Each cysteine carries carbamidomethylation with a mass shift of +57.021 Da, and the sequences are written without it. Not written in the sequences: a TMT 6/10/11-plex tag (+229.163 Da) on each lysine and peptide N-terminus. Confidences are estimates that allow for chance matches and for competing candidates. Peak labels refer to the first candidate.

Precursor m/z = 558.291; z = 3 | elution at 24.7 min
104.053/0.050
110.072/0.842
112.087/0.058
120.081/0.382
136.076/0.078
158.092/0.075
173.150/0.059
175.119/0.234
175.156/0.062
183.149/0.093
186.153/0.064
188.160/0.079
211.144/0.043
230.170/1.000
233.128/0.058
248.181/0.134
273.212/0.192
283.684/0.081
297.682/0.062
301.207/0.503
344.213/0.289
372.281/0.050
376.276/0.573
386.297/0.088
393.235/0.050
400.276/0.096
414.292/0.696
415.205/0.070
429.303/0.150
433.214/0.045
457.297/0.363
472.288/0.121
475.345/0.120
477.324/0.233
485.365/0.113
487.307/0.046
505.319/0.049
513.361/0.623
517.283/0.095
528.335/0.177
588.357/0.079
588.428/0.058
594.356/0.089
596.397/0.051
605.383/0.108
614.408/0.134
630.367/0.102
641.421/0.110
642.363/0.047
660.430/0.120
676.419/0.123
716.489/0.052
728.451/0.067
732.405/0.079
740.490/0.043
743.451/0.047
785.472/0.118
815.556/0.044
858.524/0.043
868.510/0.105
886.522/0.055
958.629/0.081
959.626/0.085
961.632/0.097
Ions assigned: 175.119: y1 | 472.288: y4 | 732.405: y6 | 344.213: b1 | 457.297: b2 | 594.356: b3 | 297.682: b3^2 | 158.092: y1-NH3 | 429.303: a2 | 104.053: imm(M) | 110.072: imm(H) | 112.087: imm(R-NH3) | 136.076: imm(Y) | 230.170: tag ion
Peptide matches:
  NIHMDTPYPISR: very strong, 99%
Modifications: only the fixed ones | Bonds covered: 6 of 11 | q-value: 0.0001 | Source protein: Dolichyl-diphosphooligosaccharide--protein glycosyltransferase subunit 1 (rpn1, Q8AYB9) | Position in protein: 371-382 | Taxon: Danio rerio | Observed mass: 1671.851 Da
Further peaks fit a co-eluting peptide: ALVTNGTLAQTK/3 at m/z 559.01, with 376.276: y1 | 414.292: b2 | 477.324: y2 | 513.361: b3 | 605.383: y3 | 614.408: b4 | 676.419: y4 | 728.451: b5 | 785.472: b6 | 886.522: b7

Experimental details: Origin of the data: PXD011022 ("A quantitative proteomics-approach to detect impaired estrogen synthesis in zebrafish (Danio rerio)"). The sample was taken from Danio rerio. Sample details: material: testis; time: 21 days exposure. Proteins were cut into peptides with trypsin. Analysis was carried out on Q Exactive.